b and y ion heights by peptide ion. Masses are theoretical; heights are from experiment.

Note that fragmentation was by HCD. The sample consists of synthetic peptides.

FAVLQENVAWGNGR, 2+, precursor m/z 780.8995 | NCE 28
175.119 : 8 (y1),
219.113 : 76 (b2),
232.140 : 9 (y2),
318.181 : 78 (b3),
346.183 : 4 (y3),
403.205 : 56 (y4),
431.265 : 9 (b4),
559.324 : 3 (b5),
565.771 : 4 (y10 2+),
589.284 : 50 (y5),
622.313 : 7 (y11 2+),
660.321 : 88 (y6),
671.847 : 7 (y12 2+),
688.366 : 9 (b6),
759.390 : 24 (y7),
873.433 : 52 (y8),
901.478 : 7 (b8),
1002.475 : 88 (y9),
1130.534 : 100 (y10),
1243.618 : 64 (y11),
1342.686 : 10 (y12),
1413.723 : 4 (y13)

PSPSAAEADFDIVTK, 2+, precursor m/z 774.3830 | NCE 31
147.113 : 10 (y1),
185.092 : 32 (b2),
248.160 : 25 (y2),
347.229 : 14 (y3),
369.177 : 6 (b4),
440.214 : 5 (b5),
460.313 : 12 (y4),
511.251 : 6 (b6),
575.340 : 5 (y5),
640.294 : 4 (b7),
682.341 : 100 (y13 2+),
711.331 : 2 (b8),
722.408 : 11 (y6),
725.857 : 10 (y14 2+),
826.358 : 2 (b9),
837.435 : 13 (y7),
908.472 : 26 (y8),
1037.515 : 25 (y9),
1088.453 : 5 (b11),
1108.552 : 28 (y10),
1179.589 : 18 (y11),
1201.537 : 2 (b12),
1266.621 : 18 (y12),
1363.674 : 15 (y13),
1450.706 : 3 (y14)

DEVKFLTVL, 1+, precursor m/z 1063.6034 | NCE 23
245.077 : 1 (b2),
344.145 : 5 (b3),
472.240 : 6 (b4),
592.370 : 3 (y5),
619.309 : 21 (b5),
720.465 : 5 (y6),
732.393 : 41 (b6),
819.534 : 7 (y7),
833.440 : 30 (b7),
932.509 : 100 (b8),
948.576 : 2 (y8)

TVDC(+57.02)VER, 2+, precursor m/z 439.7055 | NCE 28
175.119 : 4 (y1),
201.123 : 19 (b2),
304.162 : 2 (y2),
316.150 : 3 (b3),
339.647 : 2 (y5 2+),
389.182 : 2 (y6 2+),
403.230 : 3 (y3),
563.261 : 14 (y4),
678.288 : 100 (y5),
777.356 : 5 (y6)

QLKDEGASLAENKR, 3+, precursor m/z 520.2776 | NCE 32
175.119 : 11 (y1),
209.132 : 3 (y3 2+),
242.150 : 2 (b2),
273.653 : 2 (y4 2+),
303.214 : 4 (y2),
309.172 : 20 (y5 2+),
365.714 : 14 (y6 2+),
371.690 : 1 (b7 2+),
409.230 : 20 (y7 2+),
415.206 : 2 (b8 2+),
417.257 : 16 (y3),
444.749 : 3 (y8 2+),
473.259 : 5 (y9 2+),
537.781 : 5 (y10 2+),
546.299 : 42 (y4),
595.294 : 11 (y11 2+),
614.314 : 1 (b5),
617.337 : 100 (y5),
659.341 : 30 (y12 2+),
671.336 : 2 (b6),
692.857 : 1 (b13 2+),
715.884 : 5 (y13 2+),
730.421 : 22 (y6),
742.373 : 3 (b7),
817.453 : 17 (y7),
829.405 : 7 (b8),
888.490 : 2 (y8),
945.511 : 2 (y9),
1074.554 : 1 (y10),
1189.581 : 2 (y11)

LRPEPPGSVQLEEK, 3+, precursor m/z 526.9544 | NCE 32
147.113 : 7 (y1),
248.648 : 6 (b4 2+),
270.192 : 15 (b2),
276.155 : 12 (y2),
297.174 : 28 (b5 2+),
323.674 : 1 (y5 2+),
345.700 : 4 (b6 2+),
367.245 : 4 (b3),
373.208 : 2 (y6 2+),
374.211 : 5 (b7 2+),
405.198 : 9 (y3),
417.727 : 7 (b8 2+),
467.261 : 2 (b9 2+),
493.761 : 10 (y9 2+),
496.288 : 100 (b4),
518.282 : 22 (y4),
531.291 : 2 (b10 2+),
542.288 : 15 (y10 2+),
593.341 : 35 (b5),
646.341 : 26 (y5),
745.409 : 11 (y6),
747.415 : 13 (b7),
832.441 : 10 (y7),
834.447 : 13 (b8),
889.463 : 26 (y8),
933.515 : 4 (b9),
986.515 : 19 (y9)

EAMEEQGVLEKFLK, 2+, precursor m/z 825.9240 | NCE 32
147.113 : 36 (y1),
201.087 : 88 (b2),
260.197 : 30 (y2),
332.127 : 32 (b3),
407.265 : 37 (y3),
461.170 : 24 (b4),
531.321 : 5 (y9 2+),
535.360 : 50 (y4),
590.213 : 11 (b5),
595.843 : 9 (y10 2+),
660.364 : 13 (y11 2+),
664.403 : 35 (y5),
718.271 : 5 (b6),
725.884 : 31 (y12 2+),
761.403 : 9 (y13 2+),
775.293 : 7 (b7),
777.487 : 61 (y6),
874.361 : 9 (b8),
876.555 : 16 (y7),
933.577 : 100 (y8),
987.445 : 4 (b9),
1061.635 : 40 (y9),
1116.488 : 3 (b10),
1190.678 : 51 (y10),
1319.721 : 35 (y11),
1391.651 : 5 (b12),
1450.761 : 10 (y12),
1504.735 : 3 (b13)

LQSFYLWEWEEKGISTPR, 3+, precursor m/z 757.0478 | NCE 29
175.119 : 2 (y1),
242.150 : 53 (b2),
272.172 : 9 (y2),
329.182 : 12 (b3),
373.219 : 5 (y3),
379.730 : 2 (y7 2+),
444.251 : 2 (y8 2+),
460.251 : 12 (y4),
508.772 : 2 (y9 2+),
573.336 : 5 (y5),
601.812 : 12 (y10 2+),
630.357 : 28 (y6),
666.333 : 14 (y11 2+),
758.452 : 11 (y7),
759.373 : 41 (y12 2+),
815.915 : 32 (y13 2+),
887.495 : 13 (y8),
897.446 : 31 (y14 2+),
970.981 : 20 (y15 2+),
1014.497 : 100 (y16 2+),
1016.537 : 15 (y9),
1078.526 : 4 (y17 2+),
1202.616 : 21 (y10),
1331.659 : 19 (y11),
1517.738 : 12 (y12),
1630.822 : 2 (y13)

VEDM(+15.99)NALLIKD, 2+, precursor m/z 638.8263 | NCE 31
134.045 : 2 (y1),
229.118 : 40 (b2),
262.140 : 100 (y2),
344.145 : 13 (b3),
375.224 : 27 (y3),
488.308 : 24 (y4),
491.181 : 3 (b4),
524.771 : 2 (y9 2+),
589.292 : 2 (y10 2+),
601.392 : 18 (y5),
605.224 : 1 (b5),
672.429 : 10 (y6),
676.261 : 10 (b6),
786.472 : 13 (y7),
789.345 : 10 (b7),
902.429 : 7 (b8),
933.507 : 13 (y8),
1015.513 : 3 (b9),
1048.534 : 46 (y9),
1177.577 : 19 (y10)